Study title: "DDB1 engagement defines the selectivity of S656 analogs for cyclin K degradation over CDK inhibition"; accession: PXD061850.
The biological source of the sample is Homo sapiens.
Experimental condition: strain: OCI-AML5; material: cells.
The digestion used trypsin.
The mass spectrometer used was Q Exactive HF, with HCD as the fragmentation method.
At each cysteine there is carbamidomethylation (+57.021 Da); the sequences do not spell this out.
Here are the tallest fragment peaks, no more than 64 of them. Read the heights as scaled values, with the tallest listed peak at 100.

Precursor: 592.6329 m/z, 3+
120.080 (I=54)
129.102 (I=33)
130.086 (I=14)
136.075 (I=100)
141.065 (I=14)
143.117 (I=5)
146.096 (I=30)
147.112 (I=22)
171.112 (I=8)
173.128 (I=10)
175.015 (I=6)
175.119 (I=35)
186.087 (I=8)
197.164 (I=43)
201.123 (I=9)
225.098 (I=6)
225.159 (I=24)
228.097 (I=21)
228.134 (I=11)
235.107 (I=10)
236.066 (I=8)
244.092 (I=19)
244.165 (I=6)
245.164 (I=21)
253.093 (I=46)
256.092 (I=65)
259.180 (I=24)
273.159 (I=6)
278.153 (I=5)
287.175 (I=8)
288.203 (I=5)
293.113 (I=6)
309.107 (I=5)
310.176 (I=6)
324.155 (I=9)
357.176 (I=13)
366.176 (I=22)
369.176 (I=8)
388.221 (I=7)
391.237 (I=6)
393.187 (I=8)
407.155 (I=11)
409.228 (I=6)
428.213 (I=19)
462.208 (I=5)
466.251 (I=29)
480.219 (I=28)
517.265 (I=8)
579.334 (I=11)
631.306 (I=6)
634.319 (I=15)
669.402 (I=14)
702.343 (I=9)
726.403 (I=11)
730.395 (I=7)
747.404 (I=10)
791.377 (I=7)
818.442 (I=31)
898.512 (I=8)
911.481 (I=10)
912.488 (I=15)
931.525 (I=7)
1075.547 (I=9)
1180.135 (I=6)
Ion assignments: 120.080 [F immonium], 136.075 [Y immonium], 175.119 [y1], 197.164 [a2], 225.159 [b2], 388.221 [b3], 407.155 [int. YEN], 409.228 [y3], 466.251 [y4], 517.265 [b4], 579.334 [y5], 631.306 [b5], 702.343 [b6], 726.403 [y6], 911.481 [y8]
Call: (+26)-VVYENAYGQFIGPHR
ID confidence: 90%
Modifications: an acetaldehyde adduct on the N-terminus; Precursor error: -1.3 ppm; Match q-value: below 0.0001; Source protein: Thioredoxin reductase 1, cytoplasmic (TXNRD1, Q16881); Protein positions: 275-289; Organism: Homo sapiens; Measured neutral mass: 1774.877 Da